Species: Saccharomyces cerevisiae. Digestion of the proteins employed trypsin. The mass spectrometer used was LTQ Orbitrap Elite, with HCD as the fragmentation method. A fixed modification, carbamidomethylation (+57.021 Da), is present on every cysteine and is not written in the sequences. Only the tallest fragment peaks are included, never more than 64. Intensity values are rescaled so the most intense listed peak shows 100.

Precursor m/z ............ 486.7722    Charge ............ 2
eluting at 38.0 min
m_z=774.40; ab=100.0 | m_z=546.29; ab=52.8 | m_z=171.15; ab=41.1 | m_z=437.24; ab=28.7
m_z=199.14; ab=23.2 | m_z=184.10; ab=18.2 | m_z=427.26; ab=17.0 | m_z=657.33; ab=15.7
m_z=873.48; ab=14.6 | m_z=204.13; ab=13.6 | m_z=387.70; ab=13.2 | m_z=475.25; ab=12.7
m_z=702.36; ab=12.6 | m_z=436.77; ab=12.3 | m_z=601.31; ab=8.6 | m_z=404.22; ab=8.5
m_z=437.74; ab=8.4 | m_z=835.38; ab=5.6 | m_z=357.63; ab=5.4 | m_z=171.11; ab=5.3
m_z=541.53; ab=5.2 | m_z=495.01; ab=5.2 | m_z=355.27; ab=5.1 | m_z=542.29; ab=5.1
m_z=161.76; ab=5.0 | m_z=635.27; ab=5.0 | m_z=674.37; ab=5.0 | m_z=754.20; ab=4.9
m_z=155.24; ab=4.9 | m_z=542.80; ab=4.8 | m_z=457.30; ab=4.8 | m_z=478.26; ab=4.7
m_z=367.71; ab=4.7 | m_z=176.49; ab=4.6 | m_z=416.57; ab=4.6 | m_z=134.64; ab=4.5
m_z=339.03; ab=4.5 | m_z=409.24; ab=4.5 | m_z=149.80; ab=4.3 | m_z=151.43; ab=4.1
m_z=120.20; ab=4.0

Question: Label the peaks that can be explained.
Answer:
y2 +GK 204.13
y4 +AE 404.22
y5 +A 475.25
y6 +A 546.29
y7 +K(succ) 774.40
y7^2 387.70
y8 +V 873.48
y8^2 437.24
b2 +VV 199.14
b3 +K(succ) 427.26
a2 171.15
p-NH3^2 478.26

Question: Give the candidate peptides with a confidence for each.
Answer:
1) VVK(succ)AAAEGK	99%

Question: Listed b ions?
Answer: b2 and b3.

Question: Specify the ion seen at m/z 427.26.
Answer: The signal at m/z 427.26 is annotated b3: the first 3 residues (VVK), charge 1+.